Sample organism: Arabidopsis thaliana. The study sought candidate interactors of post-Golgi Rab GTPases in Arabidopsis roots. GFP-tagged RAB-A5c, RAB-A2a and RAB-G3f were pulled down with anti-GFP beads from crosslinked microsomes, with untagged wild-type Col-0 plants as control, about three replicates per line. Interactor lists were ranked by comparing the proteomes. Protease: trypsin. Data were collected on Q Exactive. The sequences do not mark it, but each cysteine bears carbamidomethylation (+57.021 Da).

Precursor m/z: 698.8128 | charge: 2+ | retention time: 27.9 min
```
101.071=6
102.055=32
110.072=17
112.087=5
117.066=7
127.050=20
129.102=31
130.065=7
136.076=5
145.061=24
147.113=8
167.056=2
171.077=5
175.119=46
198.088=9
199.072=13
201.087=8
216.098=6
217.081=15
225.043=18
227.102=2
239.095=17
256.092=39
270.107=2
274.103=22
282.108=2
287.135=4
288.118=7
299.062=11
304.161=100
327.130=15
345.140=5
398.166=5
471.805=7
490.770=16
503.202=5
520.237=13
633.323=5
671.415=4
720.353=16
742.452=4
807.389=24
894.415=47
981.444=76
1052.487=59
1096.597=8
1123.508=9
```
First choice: GSEAASSSSITDER
P(correct): 0.98
Molecular formula: C53H89N17O27
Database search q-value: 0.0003
Neutral mass: 1395.611 Da
Fragment ions: 175.119: y1, 304.161: y2, 520.237: y4, 633.323: y5, 720.353: y6, 807.389: y7, 894.415: y8, 981.444: y9, 1052.487: y10, 1123.508: y11, 145.061: b2, 274.103: b3, 345.140: b4, 287.135: y2-NH3, 127.050: b2-H2O, 256.092: b3-H2O, 327.130: b4-H2O, 398.166: b5-H2O, 117.066: a2, 199.072: int. SE-H2O, 201.087: int. EA, 217.081: int. SE, 270.107: int. SEA-H2O, 288.118: int. SEA, 102.055: Imm-E, 112.087: Imm-R-NH3